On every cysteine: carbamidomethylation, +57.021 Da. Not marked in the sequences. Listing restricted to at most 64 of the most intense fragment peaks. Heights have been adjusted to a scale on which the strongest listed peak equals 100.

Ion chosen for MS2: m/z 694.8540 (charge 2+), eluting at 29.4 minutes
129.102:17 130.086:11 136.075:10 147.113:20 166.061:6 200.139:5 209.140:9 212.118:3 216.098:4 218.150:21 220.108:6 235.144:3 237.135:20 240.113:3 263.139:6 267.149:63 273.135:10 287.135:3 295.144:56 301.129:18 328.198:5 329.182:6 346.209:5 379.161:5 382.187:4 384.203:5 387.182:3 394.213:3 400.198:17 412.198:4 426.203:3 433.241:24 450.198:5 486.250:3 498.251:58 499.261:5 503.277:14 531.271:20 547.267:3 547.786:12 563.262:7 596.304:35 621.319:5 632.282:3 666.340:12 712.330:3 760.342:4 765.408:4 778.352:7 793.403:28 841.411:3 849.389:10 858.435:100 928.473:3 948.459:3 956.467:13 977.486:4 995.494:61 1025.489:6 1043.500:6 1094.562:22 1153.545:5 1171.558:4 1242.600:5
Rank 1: FFVHYVYSQAK
Estimated probability: 99%
Other contenders: n/a
Theoretical neutral mass: 1387.6925 Da
Explained intensity: 91%
Bonds covered: 9 of 10
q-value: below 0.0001
Protein: Ferredoxin (Fjoh_1048, A5FL38)
Protein's organism: Flavobacterium johnsoniae
Neutral mass: 1387.693 Da
Peak annotations:
* 129.102 = y1-H2O
* 130.086 = y1-NH3
* 136.075 = Y immonium
* 147.113 = y1
* 200.139 = y2-H2O
* 209.140 = internal VH-CO
* 216.098 = internal SQ
* 218.150 = y2
* 235.144 = internal YV-CO
* 237.135 = internal VH
* 263.139 = internal YV
* 267.149 = a2
* 273.135 = internal HY-CO
* 287.135 = internal SQA
* 295.144 = b2
* 301.129 = internal HY
* 328.198 = y3-H2O
* 329.182 = y3-NH3
* 346.209 = y3
* 379.161 = internal YSQ
* 384.203 = internal FVH
* 394.213 = b3
* 400.198 = internal VHY
* 426.203 = internal YVY
* 433.241 = y4
* 450.198 = internal YSQA
* 498.251 = y8++
* 503.277 = a4
* 531.271 = b4
* 547.267 = internal FVHY
* 547.786 = y9++
* 563.262 = internal HYVY
* 596.304 = y5
* 621.319 = y10++
* 765.408 = a6
* 793.403 = b6
* 841.411 = y7-NH3
* 858.435 = y7
* 928.473 = a7
* 956.467 = b7
* 977.486 = y8-H2O
* 995.494 = y8
* 1025.489 = b8-H2O
* 1043.500 = b8
* 1094.562 = y9
* 1153.545 = b9-H2O
* 1171.558 = b9
* 1242.600 = b10

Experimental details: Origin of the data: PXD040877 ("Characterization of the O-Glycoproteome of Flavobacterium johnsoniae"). The sample derives from Flavobacterium johnsoniae UW101. Recorded for this sample: strain: UW101; extract: SDS-PAGE gel bands, trypsin digest. Proteins were cut into peptides with trypsin. Instrument used: Orbitrap Fusion Lumos.